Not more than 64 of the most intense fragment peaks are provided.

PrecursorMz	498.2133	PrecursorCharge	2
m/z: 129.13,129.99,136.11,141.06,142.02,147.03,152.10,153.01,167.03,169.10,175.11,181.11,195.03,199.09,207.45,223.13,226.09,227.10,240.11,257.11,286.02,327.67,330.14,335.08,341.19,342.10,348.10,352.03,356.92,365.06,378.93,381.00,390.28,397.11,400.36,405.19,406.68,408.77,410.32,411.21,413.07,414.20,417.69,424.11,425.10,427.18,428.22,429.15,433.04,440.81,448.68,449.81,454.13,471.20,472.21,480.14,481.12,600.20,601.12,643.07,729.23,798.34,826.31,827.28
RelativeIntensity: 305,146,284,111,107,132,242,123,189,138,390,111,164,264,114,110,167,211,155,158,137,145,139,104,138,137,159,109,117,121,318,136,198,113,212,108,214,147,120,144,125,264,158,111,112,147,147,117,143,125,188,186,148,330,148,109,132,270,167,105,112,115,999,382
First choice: VS[+79.9663]EEGPAAR - secure
Formula: C37H63N12O18P; Explained intensity: 15%; Bond coverage: 5 of 8; Order not shown by the fragments: V1-S2, P6-A8
Peak assignments: 169.10 is b2-H3PO4 | 175.11 is y1 | 414.20 is y4 | 427.18 is b4-H3PO4 | 471.20 is y5 | 600.20 is y6 | 729.23 is y7 | 798.34 is y8-H3PO4

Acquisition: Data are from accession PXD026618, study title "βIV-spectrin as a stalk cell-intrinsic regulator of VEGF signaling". The sample analysed here came from Mus musculus. Conditions of this sample: material: endothelial cells; extract: phosphopeptide enrichment, TiO2. Run on Orbitrap Fusion Lumos. Fragment masses are of low resolution, good to about 0.5 m/z.